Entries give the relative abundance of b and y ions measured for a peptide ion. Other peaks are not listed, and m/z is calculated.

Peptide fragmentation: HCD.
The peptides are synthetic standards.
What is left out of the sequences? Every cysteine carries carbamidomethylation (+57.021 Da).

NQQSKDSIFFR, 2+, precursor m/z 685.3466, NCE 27
175.119 27 y1
243.109 74 b2
322.187 15 y2
371.167 33 b3
458.199 15 b4
469.256 31 y3
500.267 4 y8(2+)
564.296 41 y9(2+)
582.340 8 y4
628.325 32 y10(2+)
669.372 48 y5
701.321 21 b6
784.399 63 y6
912.494 41 y7
999.526 100 y8
1127.584 77 y9
1195.574 9 b10

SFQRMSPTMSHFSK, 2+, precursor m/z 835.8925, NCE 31
147.113 11 y1
234.145 21 y2
235.108 6 b2
381.213 49 y3
518.272 16 y4
519.267 14 b4
577.260 9 b10(2+)
605.304 19 y5
645.790 76 b11(2+)
650.308 5 b5
718.842 5 y12(2+)
719.324 77 b12(2+)
737.340 24 b6
762.840 64 b13(2+)
934.445 15 y8
935.440 14 b8
1021.477 10 y9
1066.481 34 b9
1152.518 7 y10
1153.513 100 b10
1290.572 38 b11
1437.640 10 b12

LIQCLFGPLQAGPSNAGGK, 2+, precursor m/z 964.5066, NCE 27
227.175 8 b2
261.156 17 y3
355.234 16 b3
515.265 12 b4
628.349 23 b5
630.321 18 y7
687.342 36 y8
758.379 38 y9
775.417 14 b6
851.422 14 y17(2+)
886.438 14 y10
1096.575 51 y12
1153.596 100 y13
1241.671 9 b11
1300.664 52 y14
1413.749 16 y15
1573.779 16 y16

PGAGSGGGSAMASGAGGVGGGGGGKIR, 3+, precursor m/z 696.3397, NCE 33
155.081 7 b2
175.119 10 y1
226.119 7 b3
283.140 3 b4
288.203 2 y2
294.185 2 y6(2+)
322.696 5 y7(2+)
351.206 10 y8(2+)
370.172 3 b5
379.717 30 y9(2+)
429.251 7 y10(2+)
457.762 7 y11(2+)
484.215 2 b7
486.273 12 y12(2+)
521.791 4 y13(2+)
530.341 4 y5
541.237 2 b8
550.302 4 y14(2+)
587.362 5 y6
593.818 5 y15(2+)
628.269 5 b9
629.337 2 y16(2+)
644.384 10 y7
694.857 2 y17(2+)
699.306 18 b10
701.405 20 y8
758.427 100 y9
830.346 19 b11
830.913 2 y21(2+)
857.495 11 y10
859.424 4 y22(2+)
901.383 14 b12
902.940 3 y23(2+)
914.517 12 y11
931.450 3 y24(2+)
966.969 2 y25(2+)
971.538 23 y12
988.415 4 b13
995.480 4 y26(2+)
1042.575 4 y13
1045.437 6 b14
1099.597 10 y14
1116.474 3 b15
1173.495 2 b16
1186.629 7 y15
1230.517 9 b17
1257.666 4 y16
1388.706 2 y17

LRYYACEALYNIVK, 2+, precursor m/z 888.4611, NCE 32
147.113 47 y1
246.181 52 y2
359.265 14 y3
473.308 17 y4
478.718 12 b7(2+)
514.237 42 b8(2+)
570.779 30 b9(2+)
596.319 3 b4
636.372 10 y5
652.311 14 b10(2+)
667.356 10 b5
709.332 28 b11(2+)
765.874 34 b12(2+)
827.387 4 b6
956.429 23 b7
1027.467 72 b8
1140.551 100 b9
1303.614 35 b10
1417.657 76 b11
1506.730 3 y12
1530.741 22 b12
1629.809 5 b13

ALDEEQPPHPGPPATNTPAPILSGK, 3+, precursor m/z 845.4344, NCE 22
185.128 9 b2
204.134 1 y2
291.166 1 y3
300.155 6 b3
391.742 2 y8(2+)
404.250 1 y4
429.198 7 b4
558.241 11 b5
614.387 2 y6
682.383 3 y14(2+)
686.299 26 b6
718.844 2 b14(2+)
759.420 7 y16(2+)
769.368 2 b15(2+)
782.477 14 y8
783.352 1 b7
826.389 1 b16(2+)
827.949 4 y17(2+)
876.476 5 y18(2+)
876.913 9 b17(2+)
883.525 2 y9
925.002 100 y19(2+)
989.031 10 y20(2+)
997.568 2 y10
1017.464 3 b9
1053.553 9 y21(2+)
1098.615 1 y11
1118.074 5 y22(2+)
1166.084 1 b23(2+)
1175.587 17 y23(2+)

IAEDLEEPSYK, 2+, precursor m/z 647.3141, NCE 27
147.113 13 y1
185.128 100 b2
310.176 7 y2
312.155 3 y5(2+)
314.171 16 b3
397.208 4 y3
429.198 31 b4
433.219 2 y7(2+)
494.261 84 y4
542.282 8 b5
555.253 9 y9(2+)
590.772 7 y10(2+)
623.304 43 y5
671.325 6 b6
752.346 66 y6
800.367 6 b7
865.430 36 y7
980.457 56 y8
1109.500 87 y9
1180.537 52 y10

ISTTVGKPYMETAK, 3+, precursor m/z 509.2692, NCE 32
147.113 30 y1
201.123 42 b2
218.150 9 y2
319.198 9 y3
420.202 11 y7(2+)
448.240 7 y4
484.250 6 y8(2+)
512.760 11 y9(2+)
562.294 25 y10(2+)
579.281 9 y5
612.818 22 y11(2+)
663.342 35 y12(2+)
687.404 7 b7
706.858 54 y13(2+)
742.344 6 y6
784.456 8 b8
839.397 100 y7
967.492 6 y8
1024.513 33 y9
1123.582 7 y10
1224.629 3 y11

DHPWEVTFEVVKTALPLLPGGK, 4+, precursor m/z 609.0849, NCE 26
147.113 8 y1
179.608 8 y4(2+)
341.218 100 y7(2+)
358.208 38 y4
471.293 14 y5
597.384 21 y12(2+)
665.268 10 b5
681.429 56 y7
711.440 10 y14(2+)
764.336 10 b6
784.974 10 y15(2+)
820.409 32 b14(2+)
835.498 12 y16(2+)
865.384 10 b7
876.951 41 b15(2+)
982.020 32 b17(2+)
1141.495 11 b9
1339.632 19 b11